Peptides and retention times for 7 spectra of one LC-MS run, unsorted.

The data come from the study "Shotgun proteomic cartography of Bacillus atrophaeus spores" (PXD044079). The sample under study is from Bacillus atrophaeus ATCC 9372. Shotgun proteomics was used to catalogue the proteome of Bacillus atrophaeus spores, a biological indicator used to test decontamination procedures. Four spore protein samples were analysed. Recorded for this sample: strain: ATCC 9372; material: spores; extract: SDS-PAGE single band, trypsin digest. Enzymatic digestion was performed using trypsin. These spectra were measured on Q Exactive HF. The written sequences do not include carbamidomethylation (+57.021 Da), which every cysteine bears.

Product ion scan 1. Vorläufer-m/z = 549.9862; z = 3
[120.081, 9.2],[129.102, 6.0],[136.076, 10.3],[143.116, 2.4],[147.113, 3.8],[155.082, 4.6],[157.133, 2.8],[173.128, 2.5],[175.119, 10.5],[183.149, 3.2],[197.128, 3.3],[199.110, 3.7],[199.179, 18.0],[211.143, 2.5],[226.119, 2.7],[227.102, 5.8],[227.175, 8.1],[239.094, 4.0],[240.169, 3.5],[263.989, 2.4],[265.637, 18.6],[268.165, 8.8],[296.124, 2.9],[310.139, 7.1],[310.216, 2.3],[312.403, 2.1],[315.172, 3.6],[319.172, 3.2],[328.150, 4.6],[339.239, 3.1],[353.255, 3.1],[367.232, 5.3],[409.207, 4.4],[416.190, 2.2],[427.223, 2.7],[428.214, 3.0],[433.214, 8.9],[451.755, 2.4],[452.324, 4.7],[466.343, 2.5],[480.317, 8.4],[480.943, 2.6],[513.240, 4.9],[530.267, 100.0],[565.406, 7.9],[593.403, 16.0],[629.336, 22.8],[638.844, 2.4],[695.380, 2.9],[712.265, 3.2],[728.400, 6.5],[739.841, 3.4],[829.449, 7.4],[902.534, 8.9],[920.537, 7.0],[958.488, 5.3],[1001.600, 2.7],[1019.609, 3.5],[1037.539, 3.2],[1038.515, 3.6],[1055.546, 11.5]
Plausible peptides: {"LLGPIVPETVVPNGSR": "99%"}
What each peak is:
* 175.119 = y1 +R
* 319.172 = y3 +GS
* 433.214 = y4 +N
* 530.267 = y5 +P
* 265.637 = y5^2
* 629.336 = y6 +V
* 315.172 = y6^2
* 728.400 = y7 +V
* 829.449 = y8 +T
* 958.488 = y9 +E
* 1055.546 = y10 +P
* 227.175 = b2 +LL
* 593.403 = b6
* 920.537 = b9 +PET
* 1019.609 = b10 +V
* 416.190 = y4-17
* 513.240 = y5-17
* 1037.539 = y10-18
* 1038.515 = y10-17
* 902.534 = b9-18
* 1001.600 = b10-18
* 199.179 = a2
* 565.406 = a6
* 155.082 = int. GP
* 183.149 = int. PI-28
* 197.128 = int. VP
* 211.143 = int. PI
* 227.102 = int. PE
* 268.165 = int. LGP
* 310.139 = int. PET-18
* 328.150 = int. PET
* 367.232 = int. GPIV
RT: 101.5 min

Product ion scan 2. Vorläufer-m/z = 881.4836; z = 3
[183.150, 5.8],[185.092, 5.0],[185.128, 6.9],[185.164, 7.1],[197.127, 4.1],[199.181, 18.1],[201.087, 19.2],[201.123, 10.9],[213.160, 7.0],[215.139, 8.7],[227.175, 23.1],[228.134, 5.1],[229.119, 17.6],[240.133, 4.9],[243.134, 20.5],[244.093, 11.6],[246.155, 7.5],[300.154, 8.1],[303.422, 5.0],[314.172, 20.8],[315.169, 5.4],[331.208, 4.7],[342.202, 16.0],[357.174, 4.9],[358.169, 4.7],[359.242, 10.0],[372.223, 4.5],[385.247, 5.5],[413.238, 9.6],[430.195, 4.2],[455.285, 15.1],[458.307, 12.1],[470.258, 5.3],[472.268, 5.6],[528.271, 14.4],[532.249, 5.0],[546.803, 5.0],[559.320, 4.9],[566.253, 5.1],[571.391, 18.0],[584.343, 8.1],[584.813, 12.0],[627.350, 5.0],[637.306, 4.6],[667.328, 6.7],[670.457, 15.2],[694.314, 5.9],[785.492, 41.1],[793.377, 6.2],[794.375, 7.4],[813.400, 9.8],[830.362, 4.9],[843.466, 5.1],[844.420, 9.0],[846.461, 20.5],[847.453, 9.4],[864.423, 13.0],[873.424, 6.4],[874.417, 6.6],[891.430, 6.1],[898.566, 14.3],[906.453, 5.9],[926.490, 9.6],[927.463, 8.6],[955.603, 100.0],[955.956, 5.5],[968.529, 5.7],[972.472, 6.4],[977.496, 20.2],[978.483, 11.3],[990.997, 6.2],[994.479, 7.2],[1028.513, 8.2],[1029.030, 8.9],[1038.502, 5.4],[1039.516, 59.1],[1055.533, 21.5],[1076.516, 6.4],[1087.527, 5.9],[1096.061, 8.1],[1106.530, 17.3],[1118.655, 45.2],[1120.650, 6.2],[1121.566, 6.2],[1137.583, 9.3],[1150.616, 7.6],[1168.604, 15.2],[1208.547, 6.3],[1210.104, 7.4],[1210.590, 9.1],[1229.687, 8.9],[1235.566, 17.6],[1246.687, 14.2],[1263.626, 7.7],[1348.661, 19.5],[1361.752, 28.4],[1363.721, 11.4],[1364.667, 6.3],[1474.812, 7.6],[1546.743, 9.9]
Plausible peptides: {"AEVEKQQLELLDQYGIDVIVLAR": "99%"}
What each peak is:
* 246.155 = y2 +AR
* 359.242 = y3 +L
* 458.307 = y4 +V
* 571.391 = y5 +I
* 670.457 = y6 +V
* 785.492 = y7 +D
* 898.566 = y8 +I
* 955.603 = y9 +G
* 1118.655 = y10 +Y
* 1361.752 = y12 +DQ
* 1474.812 = y13 +L
* 201.087 = b2 +AE
* 300.154 = b3 +V
* 813.400 = b7
* 926.490 = b8 +L
* 1055.533 = b9 +E
* 528.271 = b9^2
* 1168.604 = b10 +L
* 584.813 = b10^2
* 844.420 = b14^2
* 1229.687 = y11-17
* 667.328 = b6-18
* 1038.502 = b9-17
* 1150.616 = b10-18
* 864.423 = b15-17^2
* 978.483 = b17-17^2
* 185.128 = int. LA
* 185.164 = int. VI-28
* 199.181 = int. LL-28
* 201.123 = int. EV-28
* 213.160 = int. VI
* 215.139 = int. LE-28
* 227.175 = int. LL
* 229.119 = int. EV
* 243.134 = int. LE
* 244.093 = int. DQ
* 342.202 = int. LLD
* 357.174 = int. LDQ
* 470.258 = int. LLDQ
RT: 116.3 min

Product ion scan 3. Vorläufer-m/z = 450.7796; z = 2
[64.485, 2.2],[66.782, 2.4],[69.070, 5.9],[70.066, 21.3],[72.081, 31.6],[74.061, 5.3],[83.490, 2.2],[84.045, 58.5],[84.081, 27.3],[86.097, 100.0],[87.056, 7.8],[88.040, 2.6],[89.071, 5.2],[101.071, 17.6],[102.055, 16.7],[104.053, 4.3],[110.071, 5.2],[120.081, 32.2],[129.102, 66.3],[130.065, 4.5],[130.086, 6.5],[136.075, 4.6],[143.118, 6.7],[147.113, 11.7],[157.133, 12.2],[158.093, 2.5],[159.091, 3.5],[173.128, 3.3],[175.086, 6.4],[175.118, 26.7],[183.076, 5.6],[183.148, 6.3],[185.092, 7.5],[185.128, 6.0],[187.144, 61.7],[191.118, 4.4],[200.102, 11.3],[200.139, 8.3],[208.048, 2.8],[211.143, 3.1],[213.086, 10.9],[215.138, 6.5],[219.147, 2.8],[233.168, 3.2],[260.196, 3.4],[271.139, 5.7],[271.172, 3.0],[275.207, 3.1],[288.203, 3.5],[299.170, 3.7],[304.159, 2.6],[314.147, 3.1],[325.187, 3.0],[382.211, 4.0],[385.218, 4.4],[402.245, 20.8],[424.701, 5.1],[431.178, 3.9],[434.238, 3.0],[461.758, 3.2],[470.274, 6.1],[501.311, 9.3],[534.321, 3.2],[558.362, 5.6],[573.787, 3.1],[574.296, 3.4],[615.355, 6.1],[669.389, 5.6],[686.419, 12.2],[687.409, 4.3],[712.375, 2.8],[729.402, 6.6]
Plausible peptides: {"TLQNALLK": "95%"}
What each peak is:
* 147.113 = y1 +K
* 260.196 = y2 +L
* 558.362 = y5 +NAL
* 686.419 = y6 +Q
* 215.138 = b2 +TL
* 129.102 = y1-18
* 130.086 = y1-17
* 271.172 = y5-17^2
* 669.389 = y6-17
* 325.187 = b3-18
* 74.061 = a1
* 187.144 = a2
* 299.170 = int. NAL
* 314.147 = int. QNA
* 84.045 = immonium Q-17
* 84.081 = immonium K-17
* 86.097 = immonium L/I
* 87.056 = immonium N
* 101.071 = immonium Q
RT: 56.8 min

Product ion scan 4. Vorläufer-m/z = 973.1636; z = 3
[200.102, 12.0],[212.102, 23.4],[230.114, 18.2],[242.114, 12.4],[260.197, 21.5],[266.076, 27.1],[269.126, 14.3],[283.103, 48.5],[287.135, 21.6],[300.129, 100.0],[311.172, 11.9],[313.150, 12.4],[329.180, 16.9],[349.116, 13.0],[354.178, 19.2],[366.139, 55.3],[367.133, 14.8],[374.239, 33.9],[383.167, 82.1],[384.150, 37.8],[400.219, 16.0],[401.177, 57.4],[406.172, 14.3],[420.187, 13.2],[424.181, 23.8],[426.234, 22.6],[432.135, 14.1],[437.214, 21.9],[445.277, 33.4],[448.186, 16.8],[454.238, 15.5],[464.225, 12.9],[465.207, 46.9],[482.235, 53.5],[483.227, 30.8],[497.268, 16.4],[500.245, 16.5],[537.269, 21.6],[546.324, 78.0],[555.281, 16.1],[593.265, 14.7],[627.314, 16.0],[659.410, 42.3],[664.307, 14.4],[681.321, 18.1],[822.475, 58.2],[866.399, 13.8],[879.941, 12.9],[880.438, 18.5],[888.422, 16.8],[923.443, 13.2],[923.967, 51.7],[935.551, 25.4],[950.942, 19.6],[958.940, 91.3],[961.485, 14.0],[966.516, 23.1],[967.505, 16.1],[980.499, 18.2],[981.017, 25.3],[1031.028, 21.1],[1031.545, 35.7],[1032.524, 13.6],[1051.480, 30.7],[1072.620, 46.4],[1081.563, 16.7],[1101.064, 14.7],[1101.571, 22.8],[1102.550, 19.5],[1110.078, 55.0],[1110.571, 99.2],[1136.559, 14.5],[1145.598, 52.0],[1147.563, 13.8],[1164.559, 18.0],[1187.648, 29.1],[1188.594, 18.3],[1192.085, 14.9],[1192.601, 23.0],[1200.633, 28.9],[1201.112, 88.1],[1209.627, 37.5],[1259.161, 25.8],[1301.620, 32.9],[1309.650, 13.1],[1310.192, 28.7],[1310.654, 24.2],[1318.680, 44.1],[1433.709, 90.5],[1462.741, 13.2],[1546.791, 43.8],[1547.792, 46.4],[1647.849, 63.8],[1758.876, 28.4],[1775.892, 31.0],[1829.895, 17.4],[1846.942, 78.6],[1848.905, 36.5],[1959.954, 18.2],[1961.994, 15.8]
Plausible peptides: {"NGQTVQAGTTIAQTIDMDHLYITANIK": "99%"}
What each peak is:
* 260.197 = y2 +IK
* 374.239 = y3 +N
* 445.277 = y4 +A
* 546.324 = y5 +T
* 659.410 = y6 +I
* 822.475 = y7 +Y
* 935.551 = y8 +L
* 1072.620 = y9 +H
* 1187.648 = y10 +D
* 1318.680 = y11 +M
* 1433.709 = y12 +D
* 1546.791 = y13 +I
* 1647.849 = y14 +T
* 1775.892 = y15 +Q
* 1846.942 = y16 +A
* 923.967 = y16^2
* 980.499 = y17^2 +I
* 1031.028 = y18^2 +T
* 1081.563 = y19^2 +T
* 1110.078 = y20^2 +G
* 1145.598 = y21^2 +A
* 1209.627 = y22^2 +Q
* 1259.161 = y23^2 +V
* 300.129 = b3 +NGQ
* 401.177 = b4 +T
* 500.245 = b5 +V
* 1758.876 = y15-17
* 879.941 = y15-17^2
* 1829.895 = y16-17
* 1101.064 = y20-18^2
* 1101.571 = y20-17^2
* 1200.633 = y22-18^2
* 1201.112 = y22-17^2
* 283.103 = b3-17
* 383.167 = b4-18
* 384.150 = b4-17
* 482.235 = b5-18
* 483.227 = b5-17
* 681.321 = b7-18
* 967.505 = prec-17^3
* 200.102 = int. QA
* 212.102 = int. QT-18
* 230.114 = int. QT
* 269.126 = int. GQT-18
* 287.135 = int. GQT
* 311.172 = int. QTV-18
* 329.180 = int. QTV
* 400.219 = int. TVQA
* 880.438 = y15-17^2 13C
* 1110.571 = y20^2 13C
* 1547.792 = y13 13C
RT: 109.2 min

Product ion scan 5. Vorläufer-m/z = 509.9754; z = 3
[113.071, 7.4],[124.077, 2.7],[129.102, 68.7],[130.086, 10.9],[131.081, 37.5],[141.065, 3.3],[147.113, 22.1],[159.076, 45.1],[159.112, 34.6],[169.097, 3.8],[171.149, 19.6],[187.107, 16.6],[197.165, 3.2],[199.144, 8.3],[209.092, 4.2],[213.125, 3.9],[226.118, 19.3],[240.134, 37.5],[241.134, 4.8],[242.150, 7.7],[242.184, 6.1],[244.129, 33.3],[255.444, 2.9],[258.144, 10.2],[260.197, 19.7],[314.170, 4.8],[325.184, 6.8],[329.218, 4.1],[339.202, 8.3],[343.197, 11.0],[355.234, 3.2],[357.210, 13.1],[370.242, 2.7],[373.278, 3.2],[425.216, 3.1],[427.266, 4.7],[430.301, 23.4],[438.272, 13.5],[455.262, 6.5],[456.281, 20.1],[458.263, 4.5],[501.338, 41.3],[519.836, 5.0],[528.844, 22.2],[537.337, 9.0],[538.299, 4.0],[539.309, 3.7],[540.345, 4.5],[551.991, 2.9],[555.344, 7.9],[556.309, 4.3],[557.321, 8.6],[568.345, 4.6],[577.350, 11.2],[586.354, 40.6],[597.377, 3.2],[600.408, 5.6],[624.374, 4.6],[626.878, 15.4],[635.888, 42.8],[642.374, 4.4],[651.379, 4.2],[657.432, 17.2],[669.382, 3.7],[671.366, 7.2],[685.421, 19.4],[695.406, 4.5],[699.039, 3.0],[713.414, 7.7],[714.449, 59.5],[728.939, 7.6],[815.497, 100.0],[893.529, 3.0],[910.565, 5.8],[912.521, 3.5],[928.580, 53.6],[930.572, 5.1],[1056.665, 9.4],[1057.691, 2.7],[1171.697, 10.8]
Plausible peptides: {"ASVVDKLTGGVAGLLK": "99%"}
What each peak is:
* 147.113 = y1 +K
* 260.197 = y2 +L
* 373.278 = y3 +L
* 430.301 = y4 +G
* 501.338 = y5 +A
* 600.408 = y6 +V
* 657.432 = y7 +G
* 329.218 = y7^2
* 714.449 = y8 +G
* 815.497 = y9 +T
* 928.580 = y10 +L
* 1056.665 = y11 +K
* 528.844 = y11^2
* 1171.697 = y12 +D
* 586.354 = y12^2
* 635.888 = y13^2 +V
* 685.421 = y14^2 +V
* 728.939 = y15^2 +S
* 159.076 = b2 +AS
* 258.144 = b3 +V
* 357.210 = b4 +V
* 713.414 = b7 +DKL
* 129.102 = y1-18
* 130.086 = y1-17
* 242.184 = y2-18
* 910.565 = y10-18
* 456.281 = y10-17^2
* 519.836 = y11-18^2
* 577.350 = y12-18^2
* 626.878 = y13-18^2
* 141.065 = b2-18
* 240.134 = b3-18
* 339.202 = b4-18
* 695.406 = b7-18
* 131.081 = a2
* 159.112 = int. SV-28
* 169.097 = int. SV-18
* 171.149 = int. VV-28
* 187.107 = int. SV
* 199.144 = int. VV
* 242.150 = int. AGL
* 244.129 = int. DK
* 314.170 = int. VVD
* 343.197 = int. VDK
* 355.234 = int. AGLL
RT: 107.5 min

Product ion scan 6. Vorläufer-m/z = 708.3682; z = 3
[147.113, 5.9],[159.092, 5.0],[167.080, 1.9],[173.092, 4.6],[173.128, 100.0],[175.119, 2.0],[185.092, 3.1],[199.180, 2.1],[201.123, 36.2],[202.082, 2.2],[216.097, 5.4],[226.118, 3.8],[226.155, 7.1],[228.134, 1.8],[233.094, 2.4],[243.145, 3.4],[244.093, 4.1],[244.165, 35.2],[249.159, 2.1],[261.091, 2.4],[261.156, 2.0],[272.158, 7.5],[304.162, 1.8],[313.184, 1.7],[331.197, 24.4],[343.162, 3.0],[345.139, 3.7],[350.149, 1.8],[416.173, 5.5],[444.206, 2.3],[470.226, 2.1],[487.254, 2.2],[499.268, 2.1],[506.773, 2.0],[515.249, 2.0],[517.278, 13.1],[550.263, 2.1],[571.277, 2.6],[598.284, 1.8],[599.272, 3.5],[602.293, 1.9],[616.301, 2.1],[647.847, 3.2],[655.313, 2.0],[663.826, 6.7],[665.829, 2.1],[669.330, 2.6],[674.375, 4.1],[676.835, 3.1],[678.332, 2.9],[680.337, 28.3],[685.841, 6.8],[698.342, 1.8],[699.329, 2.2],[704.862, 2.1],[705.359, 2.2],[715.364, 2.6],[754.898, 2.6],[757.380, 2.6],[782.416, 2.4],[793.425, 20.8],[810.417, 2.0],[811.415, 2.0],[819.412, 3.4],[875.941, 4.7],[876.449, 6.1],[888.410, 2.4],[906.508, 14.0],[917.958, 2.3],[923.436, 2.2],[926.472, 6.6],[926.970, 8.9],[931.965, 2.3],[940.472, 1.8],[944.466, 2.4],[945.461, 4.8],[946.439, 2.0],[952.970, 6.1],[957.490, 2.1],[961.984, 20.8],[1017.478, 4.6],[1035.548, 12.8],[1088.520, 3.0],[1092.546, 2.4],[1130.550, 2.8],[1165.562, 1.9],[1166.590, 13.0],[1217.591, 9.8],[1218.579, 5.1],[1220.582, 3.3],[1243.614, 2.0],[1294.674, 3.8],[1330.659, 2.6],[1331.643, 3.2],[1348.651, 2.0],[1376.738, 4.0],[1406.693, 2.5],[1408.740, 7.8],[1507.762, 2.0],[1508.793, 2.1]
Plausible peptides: {"SLATNEVNKMEILYWSPK": "99%"}
What each peak is:
* 147.113 = y1 +K
* 244.165 = y2 +P
* 331.197 = y3 +S
* 517.278 = y4 +W
* 680.337 = y5 +Y
* 793.425 = y6 +L
* 906.508 = y7 +I
* 1035.548 = y8 +E
* 1166.590 = y9 +M
* 1294.674 = y10 +K
* 647.847 = y10^2
* 1408.740 = y11 +N
* 704.862 = y11^2
* 875.941 = y14^2 +NEV
* 926.472 = y15^2 +T
* 961.984 = y16^2 +A
* 201.123 = b2 +SL
* 272.158 = b3 +A
* 487.254 = b5 +TN
* 616.301 = b6 +E
* 715.364 = b7 +V
* 957.490 = b9 +NK
* 1088.520 = b10 +M
* 1217.591 = b11 +E
* 1330.659 = b12 +I
* 665.829 = b12^2
* 940.472 = b16^2
* 226.155 = y2-18
* 313.184 = y3-18
* 499.268 = y4-18
* 810.417 = y13-17^2
* 917.958 = y15-17^2
* 952.970 = y16-18^2
* 470.226 = b5-17
* 598.284 = b6-18
* 599.272 = b6-17
* 698.342 = b7-17
* 931.965 = b16-17^2
* 173.128 = a2
* 167.080 = int. SP-18
* 173.092 = int. AT
* 185.092 = int. SP
* 216.097 = int. TN
* 233.094 = int. ME-28
* 243.145 = int. NK
* 244.093 = int. NE
* 261.091 = int. ME
* 343.162 = int. NEV
* 345.139 = int. TNE
* 350.149 = int. YW
* 444.206 = int. TNEV
* 550.263 = int. LYWS
* 159.092 = immonium W
* 705.359 = y11^2 13C
* 876.449 = y14^2 13C
* 926.970 = y15^2 13C
RT: 104.6 min

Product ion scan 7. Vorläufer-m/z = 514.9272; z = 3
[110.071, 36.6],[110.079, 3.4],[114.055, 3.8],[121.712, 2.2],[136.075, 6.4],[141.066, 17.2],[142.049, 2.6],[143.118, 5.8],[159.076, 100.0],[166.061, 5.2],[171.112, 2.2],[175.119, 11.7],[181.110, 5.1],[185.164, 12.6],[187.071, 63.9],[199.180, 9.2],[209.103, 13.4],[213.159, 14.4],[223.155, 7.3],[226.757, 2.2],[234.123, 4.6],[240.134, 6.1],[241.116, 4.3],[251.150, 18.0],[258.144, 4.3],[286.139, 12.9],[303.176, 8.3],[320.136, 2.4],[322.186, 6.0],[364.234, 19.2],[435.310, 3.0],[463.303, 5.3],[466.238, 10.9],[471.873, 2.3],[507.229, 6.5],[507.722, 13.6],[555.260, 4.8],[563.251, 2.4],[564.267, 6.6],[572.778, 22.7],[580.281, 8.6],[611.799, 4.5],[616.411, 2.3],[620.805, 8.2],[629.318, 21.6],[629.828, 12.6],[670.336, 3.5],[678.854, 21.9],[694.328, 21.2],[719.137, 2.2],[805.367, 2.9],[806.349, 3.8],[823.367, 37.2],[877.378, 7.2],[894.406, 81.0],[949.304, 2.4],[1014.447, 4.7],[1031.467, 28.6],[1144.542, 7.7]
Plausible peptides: {"DAVLLHAENNYQR": "99%"}
What each peak is:
* 175.119 = y1 +R
* 303.176 = y2 +Q
* 466.238 = y3 +Y
* 580.281 = y4 +N
* 694.328 = y5 +N
* 823.367 = y6 +E
* 894.406 = y7 +A
* 1031.467 = y8 +H
* 1144.542 = y9 +L
* 572.778 = y9^2
* 629.318 = y10^2 +L
* 678.854 = y11^2 +V
* 187.071 = b2 +DA
* 286.139 = b3 +V
* 620.805 = b11^2
* 563.251 = y4-17
* 805.367 = y6-18
* 806.349 = y6-17
* 877.378 = y7-17
* 1014.447 = y8-17
* 507.229 = y8-18^2
* 507.722 = y8-17^2
* 564.267 = y9-17^2
* 670.336 = y11-17^2
* 611.799 = b11-18^2
* 159.076 = a2
* 258.144 = a3
* 143.118 = int. AV-28
* 171.112 = int. AV
* 181.110 = int. HA-28
* 185.164 = int. VL-28
* 209.103 = int. HA
* 213.159 = int. VL
* 223.155 = int. LH-28
* 251.150 = int. LH
* 322.186 = int. LHA
* 364.234 = int. LLH
* 463.303 = int. VLLH
* 110.071 = immonium H
* 136.075 = immonium Y
RT: 54.6 min